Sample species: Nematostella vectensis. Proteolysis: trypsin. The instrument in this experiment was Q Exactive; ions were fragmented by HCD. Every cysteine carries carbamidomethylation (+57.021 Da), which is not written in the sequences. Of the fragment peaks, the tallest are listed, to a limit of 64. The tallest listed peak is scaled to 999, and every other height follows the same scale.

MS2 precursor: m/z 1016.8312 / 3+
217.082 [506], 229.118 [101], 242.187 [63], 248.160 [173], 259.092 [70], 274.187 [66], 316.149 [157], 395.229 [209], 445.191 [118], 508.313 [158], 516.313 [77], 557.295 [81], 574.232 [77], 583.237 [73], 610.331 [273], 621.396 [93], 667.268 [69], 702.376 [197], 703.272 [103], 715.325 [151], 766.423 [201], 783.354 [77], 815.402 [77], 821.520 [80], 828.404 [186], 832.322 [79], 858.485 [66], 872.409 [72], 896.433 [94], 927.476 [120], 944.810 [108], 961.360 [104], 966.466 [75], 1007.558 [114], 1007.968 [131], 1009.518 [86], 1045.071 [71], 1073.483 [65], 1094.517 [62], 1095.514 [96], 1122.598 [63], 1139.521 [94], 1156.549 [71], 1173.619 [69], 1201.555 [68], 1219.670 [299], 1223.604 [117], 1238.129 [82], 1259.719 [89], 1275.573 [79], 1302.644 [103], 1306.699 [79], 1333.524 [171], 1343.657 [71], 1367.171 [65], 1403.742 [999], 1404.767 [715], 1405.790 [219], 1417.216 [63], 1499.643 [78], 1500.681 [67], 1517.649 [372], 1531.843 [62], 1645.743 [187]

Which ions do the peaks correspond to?
  217.08 b2
  229.12 internal EV
  242.19 internal LK
  248.16 y2
  259.09 internal EE
  316.15 b3
  395.23 y3
  445.19 b4
  508.31 y4
  574.23 b5
  583.24 internal PSPDAD
  610.33 y11²⁺
  621.40 y5
  667.27 b11²⁺
  702.38 y13²⁺
  703.27 b6
  766.42 y14²⁺
  821.52 y7
  832.32 b7
  858.49 y16²⁺
  944.81 y25³⁺
  961.36 b8
  1122.60 y10
  1173.62 y21²⁺
  1219.67 y11
  1238.13 y22²⁺
  1302.64 y23²⁺
  1306.70 y12
  1333.52 b11
  1367.17 y24²⁺
  1403.74 y13
  1499.64 b13-H2O
  1517.65 b13
  1531.84 y14
  1645.74 b14

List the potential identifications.
1) SEVEEEEEKEDALKPSPDADTVILFTK [99%]